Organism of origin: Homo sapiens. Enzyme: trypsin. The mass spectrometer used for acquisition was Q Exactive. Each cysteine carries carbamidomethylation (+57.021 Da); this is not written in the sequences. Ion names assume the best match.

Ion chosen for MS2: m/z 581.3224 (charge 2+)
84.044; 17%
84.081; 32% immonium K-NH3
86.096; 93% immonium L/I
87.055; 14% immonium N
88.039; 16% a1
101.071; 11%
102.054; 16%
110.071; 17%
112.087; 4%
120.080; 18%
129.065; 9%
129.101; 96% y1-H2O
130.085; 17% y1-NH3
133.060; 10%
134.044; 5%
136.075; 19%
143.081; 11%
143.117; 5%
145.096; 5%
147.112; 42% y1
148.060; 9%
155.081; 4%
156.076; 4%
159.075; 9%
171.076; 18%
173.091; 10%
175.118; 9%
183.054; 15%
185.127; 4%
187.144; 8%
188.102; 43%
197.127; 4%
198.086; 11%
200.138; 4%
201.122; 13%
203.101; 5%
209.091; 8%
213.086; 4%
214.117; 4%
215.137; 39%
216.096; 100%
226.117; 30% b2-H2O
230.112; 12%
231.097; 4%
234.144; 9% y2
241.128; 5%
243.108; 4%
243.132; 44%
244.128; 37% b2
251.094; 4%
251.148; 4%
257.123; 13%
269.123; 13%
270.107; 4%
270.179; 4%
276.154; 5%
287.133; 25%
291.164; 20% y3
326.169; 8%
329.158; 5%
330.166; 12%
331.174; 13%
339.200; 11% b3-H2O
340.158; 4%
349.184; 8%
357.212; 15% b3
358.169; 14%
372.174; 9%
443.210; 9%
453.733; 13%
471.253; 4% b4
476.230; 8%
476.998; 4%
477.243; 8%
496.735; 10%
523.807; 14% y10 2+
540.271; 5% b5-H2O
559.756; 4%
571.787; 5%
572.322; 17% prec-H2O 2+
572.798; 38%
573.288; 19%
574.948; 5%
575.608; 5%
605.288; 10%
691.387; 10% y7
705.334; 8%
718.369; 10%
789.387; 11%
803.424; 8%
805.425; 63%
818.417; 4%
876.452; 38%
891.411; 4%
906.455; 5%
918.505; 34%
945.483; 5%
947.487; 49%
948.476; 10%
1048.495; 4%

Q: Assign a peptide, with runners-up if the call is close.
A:
#1 DKLNSSLIGSK - 0.99

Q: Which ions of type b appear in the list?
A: b2, b3 and b4.

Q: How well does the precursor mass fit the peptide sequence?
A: The mass error is -8.5 ppm, as the calculated m/z is 581.3273.